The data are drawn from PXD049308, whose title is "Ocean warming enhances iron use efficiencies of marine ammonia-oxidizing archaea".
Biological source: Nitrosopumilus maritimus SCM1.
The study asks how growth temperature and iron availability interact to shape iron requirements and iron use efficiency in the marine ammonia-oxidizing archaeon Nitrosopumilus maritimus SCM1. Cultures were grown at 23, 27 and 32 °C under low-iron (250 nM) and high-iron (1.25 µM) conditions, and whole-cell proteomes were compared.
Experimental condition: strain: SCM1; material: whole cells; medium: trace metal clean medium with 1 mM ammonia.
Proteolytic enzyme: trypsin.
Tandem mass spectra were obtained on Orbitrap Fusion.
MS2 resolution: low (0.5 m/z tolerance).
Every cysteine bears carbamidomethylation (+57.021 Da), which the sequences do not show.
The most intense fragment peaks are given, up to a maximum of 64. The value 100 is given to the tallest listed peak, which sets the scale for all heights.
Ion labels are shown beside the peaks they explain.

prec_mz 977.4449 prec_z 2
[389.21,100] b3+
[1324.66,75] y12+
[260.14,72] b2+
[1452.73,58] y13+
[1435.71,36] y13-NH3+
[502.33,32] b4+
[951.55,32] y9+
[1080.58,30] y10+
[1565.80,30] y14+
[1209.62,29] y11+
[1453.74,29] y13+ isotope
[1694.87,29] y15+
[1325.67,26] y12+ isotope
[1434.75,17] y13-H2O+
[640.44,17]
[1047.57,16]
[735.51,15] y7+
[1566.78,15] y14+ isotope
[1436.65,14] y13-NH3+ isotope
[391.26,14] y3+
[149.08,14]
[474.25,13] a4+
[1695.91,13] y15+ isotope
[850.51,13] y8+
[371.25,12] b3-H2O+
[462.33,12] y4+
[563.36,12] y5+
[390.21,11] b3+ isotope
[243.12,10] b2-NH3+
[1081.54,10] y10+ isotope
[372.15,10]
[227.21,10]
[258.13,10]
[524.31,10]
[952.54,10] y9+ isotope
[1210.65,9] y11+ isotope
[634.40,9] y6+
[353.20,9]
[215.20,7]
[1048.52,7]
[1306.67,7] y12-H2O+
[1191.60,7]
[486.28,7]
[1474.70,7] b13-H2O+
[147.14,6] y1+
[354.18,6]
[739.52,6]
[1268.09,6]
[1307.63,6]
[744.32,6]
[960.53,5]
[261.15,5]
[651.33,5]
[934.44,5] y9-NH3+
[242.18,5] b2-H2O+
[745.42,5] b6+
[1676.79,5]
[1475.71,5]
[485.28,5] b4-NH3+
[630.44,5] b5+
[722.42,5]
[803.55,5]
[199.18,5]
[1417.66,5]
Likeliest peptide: MQEIQDEETDTATAMLK
Confidence: confident, 99%
PTMs: none; Elemental formula: C79H132N20O33S2; Precursor error: +2.3 ppm; Backbone bonds with an ion: 14 of 16; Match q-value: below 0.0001; Measured neutral mass: 1952.875 Da